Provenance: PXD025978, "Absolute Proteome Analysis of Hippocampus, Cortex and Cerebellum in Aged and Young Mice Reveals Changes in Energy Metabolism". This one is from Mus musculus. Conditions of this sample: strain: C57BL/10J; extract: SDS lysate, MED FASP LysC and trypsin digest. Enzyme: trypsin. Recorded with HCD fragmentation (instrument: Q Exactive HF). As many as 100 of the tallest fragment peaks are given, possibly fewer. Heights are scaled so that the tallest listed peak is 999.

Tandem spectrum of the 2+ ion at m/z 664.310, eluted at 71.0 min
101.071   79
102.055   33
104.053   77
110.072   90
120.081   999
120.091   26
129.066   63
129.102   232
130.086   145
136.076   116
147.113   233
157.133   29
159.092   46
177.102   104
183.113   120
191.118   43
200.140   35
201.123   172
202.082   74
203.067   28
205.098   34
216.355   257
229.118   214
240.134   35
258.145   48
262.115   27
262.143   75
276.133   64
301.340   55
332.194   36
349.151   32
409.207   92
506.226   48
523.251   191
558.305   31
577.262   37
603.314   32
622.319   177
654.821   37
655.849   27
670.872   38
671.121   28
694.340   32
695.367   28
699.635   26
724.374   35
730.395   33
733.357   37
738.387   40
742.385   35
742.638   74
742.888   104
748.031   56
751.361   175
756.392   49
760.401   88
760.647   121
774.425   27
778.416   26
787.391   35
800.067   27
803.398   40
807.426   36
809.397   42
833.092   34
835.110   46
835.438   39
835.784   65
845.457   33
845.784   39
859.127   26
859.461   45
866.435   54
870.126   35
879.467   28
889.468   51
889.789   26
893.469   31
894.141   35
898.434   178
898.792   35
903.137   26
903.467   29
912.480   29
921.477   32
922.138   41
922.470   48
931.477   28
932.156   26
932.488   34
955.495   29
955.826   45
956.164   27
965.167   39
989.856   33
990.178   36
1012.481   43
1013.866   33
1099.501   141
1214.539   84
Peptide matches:
- LDSNFEVNFDK | almost certain, 99%
Matched intensity: 48% | Cleavages seen: 10 of 10 | Taxon: Mus musculus | Order not fixed by the main ion series: none
Fragment annotation: 120.081 (imm. F), 147.113 (y1), 129.102 (y1-H2O), 229.118 (b2), 523.251 (y4), 898.434 (y7), 622.319 (y5), 751.361 (y6), 201.123 (a2), 130.086 (y1-NH3), 1099.501 (y9), 409.207 (y3), 1214.539 (y10), 262.143 (y2), 202.082 (SN internal), 506.226 (y4-NH3), 1012.481 (y8), 577.262 (b5), 733.357 (y6-H2O), 102.055 (imm. E), 349.151 (SNF internal), 203.067 (DS internal)